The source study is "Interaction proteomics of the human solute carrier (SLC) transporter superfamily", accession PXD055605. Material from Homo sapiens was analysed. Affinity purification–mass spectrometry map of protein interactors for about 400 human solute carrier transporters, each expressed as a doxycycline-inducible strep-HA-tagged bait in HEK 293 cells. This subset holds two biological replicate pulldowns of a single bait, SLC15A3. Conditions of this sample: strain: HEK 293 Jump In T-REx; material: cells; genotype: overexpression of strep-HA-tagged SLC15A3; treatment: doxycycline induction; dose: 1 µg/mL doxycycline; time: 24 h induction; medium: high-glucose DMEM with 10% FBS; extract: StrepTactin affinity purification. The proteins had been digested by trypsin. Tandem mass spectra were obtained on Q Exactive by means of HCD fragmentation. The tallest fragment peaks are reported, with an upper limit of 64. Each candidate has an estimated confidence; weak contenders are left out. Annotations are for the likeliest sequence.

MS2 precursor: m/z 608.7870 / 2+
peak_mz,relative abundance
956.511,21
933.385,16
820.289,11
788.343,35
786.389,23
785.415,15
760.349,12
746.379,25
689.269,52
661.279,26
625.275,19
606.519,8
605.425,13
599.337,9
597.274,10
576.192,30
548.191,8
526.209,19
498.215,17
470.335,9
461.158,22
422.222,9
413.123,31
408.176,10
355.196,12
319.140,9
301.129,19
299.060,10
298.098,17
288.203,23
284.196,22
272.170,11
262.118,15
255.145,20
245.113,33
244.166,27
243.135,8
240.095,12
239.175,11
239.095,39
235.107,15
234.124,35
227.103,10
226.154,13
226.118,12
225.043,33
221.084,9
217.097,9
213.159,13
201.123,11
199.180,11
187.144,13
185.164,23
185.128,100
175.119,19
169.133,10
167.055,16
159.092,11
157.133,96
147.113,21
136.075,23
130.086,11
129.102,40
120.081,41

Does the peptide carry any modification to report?
Yes, the peptide carries carbamidomethylation on C6.

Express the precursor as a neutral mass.
Multiplying (m/z − 1.00728) by 2 gives a neutral mass of 1215.559 Da.

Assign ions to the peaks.
185.128 -> b2, 157.133 -> a2, 245.113 -> y2, 413.123 -> int(DC(+57.02)H), 136.075 -> Imm-Y, 461.158 -> int(C(+57.02)HY), 284.196 -> b3, 526.209 -> int(LDC(+57.02)H), 933.385 -> y7, 820.289 -> y6, 227.103 -> y2-H2O, 408.176 -> y3

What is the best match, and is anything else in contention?
ALVLDC(+57.02)HYPE
Assignment confidence: confident

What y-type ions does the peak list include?
y2, y3, y6 and y7.

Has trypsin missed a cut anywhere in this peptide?
Zero.

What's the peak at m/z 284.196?
The m/z 284.196 peak is b3, meaning the first 3 residues (ALV), charge 1+.